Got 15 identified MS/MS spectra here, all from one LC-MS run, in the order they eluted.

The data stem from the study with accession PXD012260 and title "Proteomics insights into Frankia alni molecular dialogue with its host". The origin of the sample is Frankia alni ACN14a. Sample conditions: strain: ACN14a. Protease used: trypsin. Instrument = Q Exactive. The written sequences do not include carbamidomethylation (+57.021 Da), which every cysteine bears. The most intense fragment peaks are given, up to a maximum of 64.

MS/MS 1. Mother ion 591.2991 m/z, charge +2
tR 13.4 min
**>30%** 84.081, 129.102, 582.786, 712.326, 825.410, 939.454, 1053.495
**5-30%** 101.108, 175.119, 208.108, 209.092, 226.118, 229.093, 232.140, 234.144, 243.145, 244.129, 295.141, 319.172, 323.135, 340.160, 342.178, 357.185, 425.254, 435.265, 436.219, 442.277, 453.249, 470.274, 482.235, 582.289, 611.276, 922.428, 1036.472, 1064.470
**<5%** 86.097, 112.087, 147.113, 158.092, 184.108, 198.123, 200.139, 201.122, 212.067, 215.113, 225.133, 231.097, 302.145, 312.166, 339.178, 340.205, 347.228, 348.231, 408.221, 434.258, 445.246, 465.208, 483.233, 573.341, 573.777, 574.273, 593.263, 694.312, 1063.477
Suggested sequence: KNNITEYSGR - 99%
Peak annotations:
84.081	K-NH3 immonium
712.326	y6
1053.495	y9
939.454	y8
582.786	precursor-NH3^2+
825.410	y7
482.235	y4
226.118	b2-NH3
340.160	b3-NH3
611.276	y5
101.108	a1
243.145	b2
229.093	internal NN
175.119	y1
442.277	a4
1036.472	y9-NH3
319.172	y3
453.249	b4-NH3
922.428	y8-NH3
470.274	b4
342.178	internal NNI
582.289	precursor-H2O^2+
357.185	b3
232.140	y2
86.097	L/I immonium
465.208	y4-NH3
158.092	y1-NH3
339.178	b3-H2O
302.145	y3-NH3
225.133	b2-H2O
112.087	R-NH3 immonium
694.312	y6-H2O
231.097	internal TE
215.113	y2-NH3
593.263	y5-H2O

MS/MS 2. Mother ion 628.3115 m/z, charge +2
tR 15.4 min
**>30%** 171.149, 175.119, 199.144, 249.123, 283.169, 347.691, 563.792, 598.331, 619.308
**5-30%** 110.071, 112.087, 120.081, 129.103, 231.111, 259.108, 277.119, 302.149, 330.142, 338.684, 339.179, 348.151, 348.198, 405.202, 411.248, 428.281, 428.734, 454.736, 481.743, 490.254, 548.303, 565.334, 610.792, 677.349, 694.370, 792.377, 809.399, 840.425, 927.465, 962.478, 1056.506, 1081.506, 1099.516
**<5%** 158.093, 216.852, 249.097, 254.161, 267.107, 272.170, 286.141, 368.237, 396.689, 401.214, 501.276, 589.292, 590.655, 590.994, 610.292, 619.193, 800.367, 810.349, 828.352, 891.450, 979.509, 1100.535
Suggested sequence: EFAVDEHPRR - 99%
Peak annotations:
347.691	y5^2+
619.308	precursor-H2O^2+
175.119	y1
563.792	y9^2+
249.123	a2
348.151	b3
565.334	y4
411.248	y3-NH3
277.119	b2
792.377	y6-NH3
1081.506	b9
330.142	b3-H2O
428.281	y3
338.684	y5-H2O^2+
694.370	y5
490.254	y8^2+
962.478	y8-NH3
110.071	H immonium
454.736	y7^2+
677.349	y5-NH3
481.743	y8-NH3^2+
405.202	y6^2+
548.303	y4-NH3
112.087	R-NH3 immonium
259.108	b2-H2O
120.081	F immonium
339.179	y5-NH3^2+
809.399	y6
828.352	b7
979.509	y8
396.689	y6-NH3^2+
891.450	y7-NH3
158.093	y1-NH3
286.141	internal AVD
267.107	internal EH
810.349	b7-H2O
254.161	internal PR
249.097	internal EH-H2O

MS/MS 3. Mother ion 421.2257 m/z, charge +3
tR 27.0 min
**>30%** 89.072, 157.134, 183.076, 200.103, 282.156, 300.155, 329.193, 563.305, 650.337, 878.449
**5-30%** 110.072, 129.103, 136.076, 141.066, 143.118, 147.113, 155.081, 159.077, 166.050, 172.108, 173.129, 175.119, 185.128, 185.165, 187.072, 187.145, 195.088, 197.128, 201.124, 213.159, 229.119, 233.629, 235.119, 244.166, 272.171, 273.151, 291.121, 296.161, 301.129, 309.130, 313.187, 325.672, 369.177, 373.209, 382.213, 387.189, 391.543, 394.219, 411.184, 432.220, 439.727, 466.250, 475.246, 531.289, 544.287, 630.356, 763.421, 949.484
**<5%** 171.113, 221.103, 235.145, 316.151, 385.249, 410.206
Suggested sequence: AQLADLSPHGPR - 99%
Peak annotations:
563.305	y5
200.103	b2
650.337	y6
183.076	b2-NH3
282.156	y5^2+
300.155	internal LAD
878.449	y8
329.193	y3
157.134	internal LA-CO
110.072	H immonium
763.421	y7
475.246	y9^2+
185.128	internal LA
466.250	y4
175.119	y1
201.124	internal LS
233.629	y4^2+
325.672	y6^2+
949.484	y9
382.213	y7^2+
195.088	internal HG
439.727	y8^2+
187.072	internal AD
272.171	y2
155.081	internal GP
229.119	internal DL
235.119	internal PH
387.189	internal ADLS
159.077	internal AD-CO
296.161	b3-NH3
373.209	y7-H2O^2+
173.129	internal LS-CO
313.187	b3
172.108	a2
316.151	internal DLS

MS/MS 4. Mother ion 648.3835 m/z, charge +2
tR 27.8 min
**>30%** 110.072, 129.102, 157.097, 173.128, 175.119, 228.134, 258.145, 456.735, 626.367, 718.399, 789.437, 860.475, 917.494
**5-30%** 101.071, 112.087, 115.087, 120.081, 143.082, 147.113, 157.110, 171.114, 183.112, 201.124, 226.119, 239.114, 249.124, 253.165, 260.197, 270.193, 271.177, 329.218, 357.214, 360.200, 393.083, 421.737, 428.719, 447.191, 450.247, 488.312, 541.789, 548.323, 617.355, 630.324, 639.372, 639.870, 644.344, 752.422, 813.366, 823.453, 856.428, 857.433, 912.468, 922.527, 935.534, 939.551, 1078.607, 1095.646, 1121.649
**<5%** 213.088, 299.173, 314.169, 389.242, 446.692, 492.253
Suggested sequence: TVGVVANNPLRR - 90%
Peak annotations:
175.119	y1
173.128	a2
258.145	b3
922.527	y8-NH3
1078.607	y10-NH3
201.124	b2
548.323	y10^2+
823.453	y7-NH3
183.112	b2-H2O
1121.649	b11
357.214	b4
112.087	R-NH3 immonium
639.870	precursor-NH3^2+
939.551	y8
329.218	a4
752.422	y6-NH3
1095.646	y10
639.372	precursor-H2O^2+
157.110	y1-H2O

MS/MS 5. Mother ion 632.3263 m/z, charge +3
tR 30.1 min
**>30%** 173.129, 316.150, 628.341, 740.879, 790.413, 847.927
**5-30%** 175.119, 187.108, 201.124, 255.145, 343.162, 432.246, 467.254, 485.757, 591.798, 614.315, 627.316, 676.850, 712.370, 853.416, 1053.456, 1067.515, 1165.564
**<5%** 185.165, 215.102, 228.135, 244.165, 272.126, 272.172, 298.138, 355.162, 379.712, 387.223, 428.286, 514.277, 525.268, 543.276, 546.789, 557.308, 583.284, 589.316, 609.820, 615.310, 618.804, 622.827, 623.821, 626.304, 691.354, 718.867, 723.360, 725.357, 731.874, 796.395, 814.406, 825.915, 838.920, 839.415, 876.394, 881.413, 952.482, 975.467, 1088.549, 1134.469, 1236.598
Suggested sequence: TVDVGAVAPDRADAPSTPR - 99%
Peak annotations:
847.927	y17^2+
173.129	a2
740.879	y15^2+
316.150	b3
628.341	y6
790.413	y16^2+
201.124	b2
676.850	y13^2+
627.316	y12^2+
712.370	y14^2+
485.757	y9^2+
1067.515	y10-H2O
187.108	internal VD-CO
591.798	y11^2+
175.119	y1
1165.564	y11-NH3
255.145	y2-NH3
343.162	internal DVGA
839.415	y17-NH3^2+
228.135	internal VGA
272.172	y2
557.308	y5
215.102	internal VD
525.268	b6-H2O
272.126	internal DVG
298.138	b3-H2O
838.920	y17-H2O^2+
583.284	y11-NH3^2+
796.395	y8-H2O
543.276	b6
618.804	y12-NH3^2+
725.357	y7-H2O
1236.598	y12-NH3
814.406	y8
731.874	y15-H2O^2+
355.162	internal ADAP

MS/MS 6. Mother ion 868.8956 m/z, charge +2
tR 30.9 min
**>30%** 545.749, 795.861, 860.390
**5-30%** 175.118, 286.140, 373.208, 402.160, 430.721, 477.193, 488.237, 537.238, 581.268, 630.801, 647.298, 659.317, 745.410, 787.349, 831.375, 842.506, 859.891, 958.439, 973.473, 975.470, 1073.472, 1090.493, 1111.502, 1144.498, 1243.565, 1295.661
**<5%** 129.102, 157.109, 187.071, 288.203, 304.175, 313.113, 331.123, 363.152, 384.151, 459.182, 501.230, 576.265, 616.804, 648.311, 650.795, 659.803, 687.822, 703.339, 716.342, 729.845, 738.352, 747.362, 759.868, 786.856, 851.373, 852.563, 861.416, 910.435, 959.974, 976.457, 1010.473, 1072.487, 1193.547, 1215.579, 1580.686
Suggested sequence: RFGLRDDDDAVGGTDAG - 99%
Peak annotations:
795.861	b15^2+
545.749	b9^2+
860.390	precursor-NH3^2+
488.237	b8^2+
859.891	precursor-H2O^2+
787.349	b15-NH3^2+
1090.493	b9
975.470	b8
630.801	b11^2+
477.193	y6
402.160	y5-H2O
1243.565	b11-NH3
1144.498	b10-NH3
581.268	b10^2+
647.298	y8
745.410	b6
831.375	b16^2+
286.140	internal DAV
659.317	b12^2+
958.439	b8-NH3
1073.472	b9-NH3
537.238	b9-NH3^2+
331.123	internal GGTD
738.352	b14^2+
304.175	b2
1580.686	y16
187.071	internal DA
786.856	b15-H2O^2+
687.822	b13^2+
459.182	y6-H2O
576.265	y7
1072.487	b9-H2O
650.795	b12-NH3^2+
363.152	y4

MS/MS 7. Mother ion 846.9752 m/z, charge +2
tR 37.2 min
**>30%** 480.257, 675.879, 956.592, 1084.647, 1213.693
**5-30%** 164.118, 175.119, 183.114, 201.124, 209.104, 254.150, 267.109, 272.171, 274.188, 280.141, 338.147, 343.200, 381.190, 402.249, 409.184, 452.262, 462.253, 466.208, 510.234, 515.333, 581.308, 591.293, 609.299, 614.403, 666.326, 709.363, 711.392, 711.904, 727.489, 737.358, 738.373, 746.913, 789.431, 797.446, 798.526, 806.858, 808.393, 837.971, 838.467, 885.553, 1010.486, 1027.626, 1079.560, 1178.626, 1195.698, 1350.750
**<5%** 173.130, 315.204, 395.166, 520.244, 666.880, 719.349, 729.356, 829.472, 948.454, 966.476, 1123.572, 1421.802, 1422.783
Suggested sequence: VTAAHEGAASALVLQVR - 99%
Peak annotations:
1084.647	y11
1213.693	y12
675.879	y13^2+
956.592	y9
480.257	b5
609.299	b6
452.262	a5
1350.750	y13
838.467	precursor-NH3^2+
885.553	y8
175.119	y1
254.150	b3-H2O
267.109	internal HE
1027.626	y10
837.971	precursor-H2O^2+
515.333	y4
737.358	b8
808.393	b9
727.489	y6
746.913	y15^2+
711.392	y14^2+
798.526	y7
666.326	b7
381.190	internal TAAH
343.200	b4
209.104	internal AH
614.403	y5
402.249	y3
591.293	b6-H2O
797.446	y16^2+
409.184	internal AAHE
1079.560	b12
581.308	a6
709.363	a8
274.188	y2
183.114	b2-H2O
280.141	internal AAH
201.124	b2
1178.626	b13
462.253	b5-H2O
1195.698	y12-H2O
338.147	internal AHE
1421.802	y14
966.476	b11
948.454	b11-H2O
395.166	internal AHEG
173.130	a2
719.349	b8-H2O
666.880	y13-H2O^2+
315.204	a4

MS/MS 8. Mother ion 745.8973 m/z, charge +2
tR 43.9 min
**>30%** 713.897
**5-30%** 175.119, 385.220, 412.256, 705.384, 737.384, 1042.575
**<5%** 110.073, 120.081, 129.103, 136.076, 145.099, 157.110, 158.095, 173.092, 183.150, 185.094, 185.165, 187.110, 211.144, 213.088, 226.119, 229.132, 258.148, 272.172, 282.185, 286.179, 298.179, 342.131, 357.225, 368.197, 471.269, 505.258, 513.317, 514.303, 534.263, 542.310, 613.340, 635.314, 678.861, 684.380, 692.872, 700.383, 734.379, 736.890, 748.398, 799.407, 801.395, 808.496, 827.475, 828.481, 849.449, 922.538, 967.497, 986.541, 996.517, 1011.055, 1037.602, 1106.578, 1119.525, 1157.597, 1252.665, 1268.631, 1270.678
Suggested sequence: RLDM(ox)VLIECVAR - 90%
Peak annotations:
713.897	precursor-CH4SO^2+
385.220	b3
175.119	y1
737.384	precursor-NH3^2+
1042.575	y9-CH4SO
505.258	y4
736.890	precursor-H2O^2+
357.225	a3
1106.578	y9
922.538	b8-CH4SO
986.541	b8
157.110	y1-H2O
1157.597	y10-CH4SO
368.197	b3-NH3
158.095	y1-NH3
471.269	y8-H2O^2+
229.132	y2-NH3
Likely co-fragmented peptide: ANKISPDELGGGTFTLTNTGSR (3+, m/z 746.04): b5 514.303, y5 534.263, y6 635.314, y7 748.398, y8 849.449, y9 996.517, y13 1268.631

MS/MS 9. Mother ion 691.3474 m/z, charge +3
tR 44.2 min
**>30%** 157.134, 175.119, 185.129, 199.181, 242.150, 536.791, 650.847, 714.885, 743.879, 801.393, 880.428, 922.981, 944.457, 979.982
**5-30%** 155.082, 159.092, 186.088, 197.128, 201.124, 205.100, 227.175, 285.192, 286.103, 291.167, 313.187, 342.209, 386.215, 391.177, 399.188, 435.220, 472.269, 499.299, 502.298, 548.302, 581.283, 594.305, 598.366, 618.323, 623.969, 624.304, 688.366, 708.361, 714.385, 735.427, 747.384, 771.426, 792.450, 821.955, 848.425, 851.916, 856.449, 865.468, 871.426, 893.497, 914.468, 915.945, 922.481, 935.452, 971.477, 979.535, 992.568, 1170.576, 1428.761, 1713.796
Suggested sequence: LAGAGTDADIDEVRGELVDR - 99%
Peak annotations:
944.457	y18^2+
880.428	y16^2+
743.879	y13^2+
175.119	y1
650.847	y11^2+
157.134	a2
242.150	b3
801.393	y14^2+
185.129	b2
979.982	y19^2+
536.791	y9^2+
851.916	y15^2+
708.361	y12^2+
915.945	y17^2+
871.426	y16-H2O^2+
472.269	y8^2+
935.452	y18-H2O^2+
285.192	a4
594.305	y10^2+
688.366	y6
502.298	y4
1170.576	y10-NH3
313.187	b4
186.088	internal GAG

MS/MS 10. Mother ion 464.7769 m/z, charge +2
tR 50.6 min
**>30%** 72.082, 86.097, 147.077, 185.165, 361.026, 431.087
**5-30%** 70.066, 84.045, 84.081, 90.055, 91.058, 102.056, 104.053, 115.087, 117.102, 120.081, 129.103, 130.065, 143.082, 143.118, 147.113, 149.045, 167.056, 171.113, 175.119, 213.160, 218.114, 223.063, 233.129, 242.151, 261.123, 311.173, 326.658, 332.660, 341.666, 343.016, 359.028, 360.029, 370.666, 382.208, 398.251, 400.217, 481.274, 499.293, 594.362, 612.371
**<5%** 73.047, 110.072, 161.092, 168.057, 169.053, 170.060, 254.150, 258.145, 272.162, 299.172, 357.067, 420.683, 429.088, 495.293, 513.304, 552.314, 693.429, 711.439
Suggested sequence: LVSALGAVAAG - 90%
Peak annotations:
86.097	L/I immonium
72.082	V immonium
147.077	y2
185.165	a2
612.371	b7
213.160	b2
594.362	b7-H2O
242.151	internal ALG
218.114	y3
258.145	internal VSA
299.172	y4-H2O
254.150	internal SAL-H2O
272.162	internal SAL
711.439	b8
693.429	b8-H2O

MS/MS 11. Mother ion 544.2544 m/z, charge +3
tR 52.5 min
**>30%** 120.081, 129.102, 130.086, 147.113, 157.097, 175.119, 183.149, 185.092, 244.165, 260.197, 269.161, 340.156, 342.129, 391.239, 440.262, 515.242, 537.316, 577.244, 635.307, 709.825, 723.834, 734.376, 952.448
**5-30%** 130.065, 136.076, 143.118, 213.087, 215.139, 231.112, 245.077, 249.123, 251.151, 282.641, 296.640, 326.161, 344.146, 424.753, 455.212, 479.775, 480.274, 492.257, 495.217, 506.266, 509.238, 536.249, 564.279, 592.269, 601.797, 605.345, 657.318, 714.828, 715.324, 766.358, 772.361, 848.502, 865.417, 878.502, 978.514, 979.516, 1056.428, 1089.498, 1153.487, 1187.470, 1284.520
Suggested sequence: SPDELHSMVEDMIK - 99%
Peak annotations:
157.097	a2
147.113	y1
129.102	y1-H2O
952.448	y8
130.086	y1-NH3
185.092	b2
515.242	y13^3+
723.834	y12^2+
340.156	b6^2+
734.376	y6
342.129	internal PDE
635.307	y5
260.197	y2
391.239	y3
865.417	y7
245.077	internal DE
213.087	internal PD
772.361	y13^2+
455.212	internal PDEL
506.266	y4
715.324	y12-NH3^2+
714.828	y12-H2O^2+
251.151	internal LH
1089.498	y9
536.249	y9-H2O^2+
495.217	internal DELH
344.146	internal VED
592.269	internal PDELH
657.318	y11-H2O^2+
601.797	y10^2+

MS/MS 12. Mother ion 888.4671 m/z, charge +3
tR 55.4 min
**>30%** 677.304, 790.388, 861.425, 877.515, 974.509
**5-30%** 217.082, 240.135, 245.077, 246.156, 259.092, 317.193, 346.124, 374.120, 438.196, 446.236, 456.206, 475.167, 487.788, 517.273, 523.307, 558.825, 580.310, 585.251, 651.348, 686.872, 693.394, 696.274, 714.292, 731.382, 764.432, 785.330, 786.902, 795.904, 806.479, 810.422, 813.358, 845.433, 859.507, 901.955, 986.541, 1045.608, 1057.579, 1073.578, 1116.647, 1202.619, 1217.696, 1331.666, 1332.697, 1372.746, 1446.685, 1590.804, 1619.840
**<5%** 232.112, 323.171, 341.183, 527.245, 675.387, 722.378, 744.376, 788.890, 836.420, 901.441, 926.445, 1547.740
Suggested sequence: LIDHTLLAPAATDEEVLALCAEAAR - 90%
Peak annotations:
861.425	y8
877.515	b8
790.388	y7
974.509	y9
677.304	y6
806.479	b7
1073.578	y10
517.273	y5
317.193	y3
1116.647	b11
693.394	b6
456.206	internal PAATD
446.236	y4
1045.608	b10
795.904	b15^2+
1202.619	y11
240.135	b4^2+
580.310	b5
585.251	internal PAATDE
859.507	b8-H2O
246.156	y2
845.433	b16^2+
374.120	internal DEE
259.092	internal EE
245.077	internal DE
731.382	b14^2+
1590.804	b15
523.307	b10^2+
475.167	internal TDEE
217.082	internal TD
1331.666	y12
1217.696	b12
1446.685	y13
558.825	b11^2+
346.124	internal TDE
786.902	b15-H2O^2+
487.788	b9^2+
675.387	b6-H2O
722.378	b14-H2O^2+
341.183	internal PAAT
1547.740	y14

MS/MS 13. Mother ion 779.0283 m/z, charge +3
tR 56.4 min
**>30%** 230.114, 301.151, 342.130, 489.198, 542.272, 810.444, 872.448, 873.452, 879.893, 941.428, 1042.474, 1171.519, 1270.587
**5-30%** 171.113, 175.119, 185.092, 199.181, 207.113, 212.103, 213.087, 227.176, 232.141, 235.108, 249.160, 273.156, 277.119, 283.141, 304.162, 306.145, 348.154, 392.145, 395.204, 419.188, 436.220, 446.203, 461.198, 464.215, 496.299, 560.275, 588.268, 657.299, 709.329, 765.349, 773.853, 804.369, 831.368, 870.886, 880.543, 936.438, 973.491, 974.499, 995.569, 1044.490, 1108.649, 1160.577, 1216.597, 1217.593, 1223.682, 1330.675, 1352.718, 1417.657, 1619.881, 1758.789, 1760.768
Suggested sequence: SAAAYLPDEFVETHFDFYGR - 99%
Peak annotations:
879.893	y14^2+
230.114	b3
1171.519	y9
1042.474	y8
342.130	internal PDE
941.428	y7
301.151	b4
1270.587	y10
542.272	y4
489.198	internal PDEF
804.369	y6
213.087	internal PD
283.141	b4-H2O
306.145	internal AAY
185.092	internal PD-CO
1758.789	y14
936.438	y15^2+
1417.657	y11
657.299	y5
773.853	y12^2+
464.215	b5
446.203	b5-H2O
235.108	internal AY
175.119	y1
588.268	internal PDEFV
870.886	y14-H2O^2+
831.368	y13^2+
207.113	internal AY-CO
1044.490	y17-H2O^2+
436.220	a5
709.329	y11^2+
395.204	y3
232.141	y2
273.156	a4
212.103	b3-H2O
277.119	internal EF
392.145	internal DEF

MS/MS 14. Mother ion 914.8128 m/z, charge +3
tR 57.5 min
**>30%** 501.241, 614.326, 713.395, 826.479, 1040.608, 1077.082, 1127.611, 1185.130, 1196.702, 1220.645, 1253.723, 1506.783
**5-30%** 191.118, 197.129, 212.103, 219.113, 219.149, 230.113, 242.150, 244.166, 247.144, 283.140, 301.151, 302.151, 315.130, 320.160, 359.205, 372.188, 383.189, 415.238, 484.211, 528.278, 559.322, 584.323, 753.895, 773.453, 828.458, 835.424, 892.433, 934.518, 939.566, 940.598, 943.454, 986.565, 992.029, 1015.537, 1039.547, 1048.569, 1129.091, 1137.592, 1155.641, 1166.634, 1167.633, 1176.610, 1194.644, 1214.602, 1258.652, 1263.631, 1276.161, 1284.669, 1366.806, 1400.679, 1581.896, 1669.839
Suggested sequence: AFTIISGGVNIYPQEIEDSLTLHPK - 90%
Peak annotations:
1506.783	y13
302.151	b3-H2O
320.160	b3
1669.839	y14
828.458	b9-H2O
415.238	b4-H2O
753.895	y13^2+
1039.547	y9
219.113	b2
835.424	y14^2+
191.118	y3^2+
244.166	y2

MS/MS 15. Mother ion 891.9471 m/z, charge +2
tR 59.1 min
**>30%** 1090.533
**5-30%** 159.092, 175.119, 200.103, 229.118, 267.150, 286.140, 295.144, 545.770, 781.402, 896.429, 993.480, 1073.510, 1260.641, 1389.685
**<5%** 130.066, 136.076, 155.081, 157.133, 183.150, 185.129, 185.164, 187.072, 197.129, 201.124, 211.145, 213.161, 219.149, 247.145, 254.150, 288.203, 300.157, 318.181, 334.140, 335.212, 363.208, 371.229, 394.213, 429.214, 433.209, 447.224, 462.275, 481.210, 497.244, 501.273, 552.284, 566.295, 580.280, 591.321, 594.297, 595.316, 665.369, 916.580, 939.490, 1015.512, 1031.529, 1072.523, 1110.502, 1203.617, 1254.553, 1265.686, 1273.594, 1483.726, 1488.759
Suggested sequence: FFVEGIPPDWSVSFR - 99%
Peak annotations:
1090.533	y9
781.402	y6
295.144	b2
545.770	y9^2+
267.150	a2
1260.641	y11
175.119	y1
286.140	internal VEG
1389.685	y12
993.480	y8
159.092	W immonium
1073.510	y9-NH3
229.118	internal VE
896.429	y7
1072.523	y9-H2O
580.280	b5
300.157	internal EGI
183.150	internal IP-CO
394.213	b3
433.209	internal FVEG
552.284	a5
1488.759	y13
211.145	internal IP
497.244	y8^2+
187.072	internal EG
1203.617	y10
247.145	internal FV
201.124	internal VE-CO
219.149	internal FV-CO
595.316	y5